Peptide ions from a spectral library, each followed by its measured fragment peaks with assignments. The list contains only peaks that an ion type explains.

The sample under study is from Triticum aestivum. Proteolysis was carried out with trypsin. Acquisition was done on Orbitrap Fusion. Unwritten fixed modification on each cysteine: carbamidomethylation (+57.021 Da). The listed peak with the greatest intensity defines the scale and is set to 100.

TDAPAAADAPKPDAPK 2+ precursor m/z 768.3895
129.101 4 y1-H2O
141.102 6 int AP-CO
169.097 19 int AP
217.081 23 b2
226.155 9 y2-H2O
240.134 10 int APA
244.165 24 y2
288.118 8 b3
311.170 7 int APAA
315.202 22 y3
385.170 5 b4
426.198 18 int PAAAD
456.210 9 b5
497.236 17 int PAAADA
509.273 8 y5-H2O
527.242 7 b6
527.283 34 y5
624.831 100 y13²⁺
660.351 22 y14²⁺
660.851 27 y14²⁺ isotope
752.426 36 y7
823.467 40 y8
938.492 32 y9
1009.530 32 y10
1080.572 28 y11
1151.607 8 y12
1248.658 10 y13
ID confidence: 99%

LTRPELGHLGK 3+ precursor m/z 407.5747
129.102 82 y1-H2O
130.086 19 y1-NH3
147.112 25 y1
167.092 8 int GH-CO
186.123 18 b3²⁺
187.108 5 y2-NH3
187.144 7 a2
195.087 11 int GH
197.128 6 b2-H2O
204.134 57 y2
251.150 8 int HL
308.171 18 int LGH
317.218 29 y3
425.739 6 y8²⁺
452.753 18 b8²⁺
484.249 11 int TRPE
503.792 6 y9²⁺
511.299 11 y5
545.309 22 y10-H2O²⁺
554.316 100 y10²⁺
569.341 18 a5
597.335 49 b5
767.439 31 b7
850.478 17 y8
904.501 11 b8
ID confidence: 99%

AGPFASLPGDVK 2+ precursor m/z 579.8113
120.080 43 imm(F)
129.065 11 b2
129.102 82 y1-H2O
130.086 8 y1-NH3
147.112 28 y1
226.118 29 b3
246.181 32 y2
270.109 14 int PGD
302.150 13 int GPF
316.165 8 int PFA
345.192 19 a4
369.176 18 int PGDV
373.186 16 b4
515.281 100 y5
628.367 18 y6
715.398 62 y7
786.435 65 y8
933.502 27 y9
ID confidence: 99%